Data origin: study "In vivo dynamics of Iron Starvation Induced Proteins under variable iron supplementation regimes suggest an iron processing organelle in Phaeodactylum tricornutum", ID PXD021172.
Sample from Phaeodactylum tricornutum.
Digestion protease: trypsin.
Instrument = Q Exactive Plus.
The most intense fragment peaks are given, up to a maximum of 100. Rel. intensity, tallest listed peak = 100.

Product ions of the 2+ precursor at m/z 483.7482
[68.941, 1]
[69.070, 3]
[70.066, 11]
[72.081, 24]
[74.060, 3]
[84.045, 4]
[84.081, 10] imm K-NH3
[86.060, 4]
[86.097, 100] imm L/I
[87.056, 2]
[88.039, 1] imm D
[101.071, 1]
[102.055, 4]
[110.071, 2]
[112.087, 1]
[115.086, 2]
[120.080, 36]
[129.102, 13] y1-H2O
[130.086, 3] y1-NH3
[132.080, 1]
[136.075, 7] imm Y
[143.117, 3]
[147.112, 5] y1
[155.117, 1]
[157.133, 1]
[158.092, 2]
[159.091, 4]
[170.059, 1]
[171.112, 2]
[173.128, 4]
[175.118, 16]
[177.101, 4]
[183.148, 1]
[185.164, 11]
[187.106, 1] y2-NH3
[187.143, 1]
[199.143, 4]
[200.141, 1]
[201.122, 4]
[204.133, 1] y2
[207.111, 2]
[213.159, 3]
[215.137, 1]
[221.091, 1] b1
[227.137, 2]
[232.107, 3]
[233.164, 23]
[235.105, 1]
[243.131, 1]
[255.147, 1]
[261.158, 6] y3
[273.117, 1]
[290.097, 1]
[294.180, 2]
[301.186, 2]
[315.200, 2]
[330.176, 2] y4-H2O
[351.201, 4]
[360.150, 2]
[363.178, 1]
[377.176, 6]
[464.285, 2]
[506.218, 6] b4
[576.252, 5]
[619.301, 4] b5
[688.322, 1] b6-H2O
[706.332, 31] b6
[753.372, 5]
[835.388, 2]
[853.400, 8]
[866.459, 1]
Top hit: [+57.0215]-YLGDLSGGK
Match probability: 90%
Mods: carbamidomethylation on the N-terminus; Molecular formula: C42H67N11O15; Calculated mass: 965.4818 Da; Mass error: +0.0 ppm; Matched intensity: 45%; Bonds covered: 6 of 8; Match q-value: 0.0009; Organism: Phaeodactylum tricornutum; Observed mass: 965.482 Da; Residues the ladder does not order: L2-D4